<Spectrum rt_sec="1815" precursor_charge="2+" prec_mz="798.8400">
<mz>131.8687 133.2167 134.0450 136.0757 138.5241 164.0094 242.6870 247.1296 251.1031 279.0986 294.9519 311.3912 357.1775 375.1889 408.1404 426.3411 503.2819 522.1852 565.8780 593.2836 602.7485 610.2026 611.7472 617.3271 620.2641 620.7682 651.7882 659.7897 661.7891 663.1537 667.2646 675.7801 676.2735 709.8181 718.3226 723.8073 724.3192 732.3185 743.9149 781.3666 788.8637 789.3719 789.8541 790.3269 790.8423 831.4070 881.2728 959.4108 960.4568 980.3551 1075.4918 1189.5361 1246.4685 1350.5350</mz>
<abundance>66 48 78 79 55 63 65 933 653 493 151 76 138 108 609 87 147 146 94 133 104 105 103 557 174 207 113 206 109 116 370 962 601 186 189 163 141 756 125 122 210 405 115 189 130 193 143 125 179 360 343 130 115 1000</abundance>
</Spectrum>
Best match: DYENDEDVNKQLD
Match confidence: almost certain
Alternative assignments: none
Monoisotopic mass: 1595.6587 Da | Precursor mass error: +4.2 ppm | Intensity explained: 67% | Backbone bonds with an ion: 10 of 12 | Protein match: Trafficking protein particle complex subunit 3 (TRAPPC3, O43617) | Organism: Homo sapiens | Residues the ladder does not order: D1-Y2, E6-D7
Ions assigned:
| m/z | ion |
|---|---|
| 134.0450 | y_1 |
| 136.0757 | immonium Y |
| 247.1296 | y_2 |
| 251.1031 | a_2 |
| 279.0986 | b_2 |
| 357.1775 | y_3-H2O |
| 375.1889 | y_3 |
| 408.1404 | b_3 |
| 503.2819 | y_4 |
| 522.1852 | b_4 |
| 602.7485 | b_10-H2O 2+ |
| 611.7472 | b_10 2+ |
| 617.3271 | y_5 |
| 659.7897 | y_11 2+ |
| 667.2646 | b_11-NH3 2+ |
| 675.7801 | b_11 2+ |
| 723.8073 | b_12-NH3 2+ |
| 732.3185 | b_12 2+ |
| 790.3269 | precursor-NH3 2+ |
| 881.2728 | b_7 |
| 960.4568 | y_8 |
| 980.3551 | b_8 |
| 1075.4918 | y_9 |
| 1189.5361 | y_10 |
| 1350.5350 | b_11 |

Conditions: The sample was taken from Homo sapiens. MS2 fragmentation method: HCD.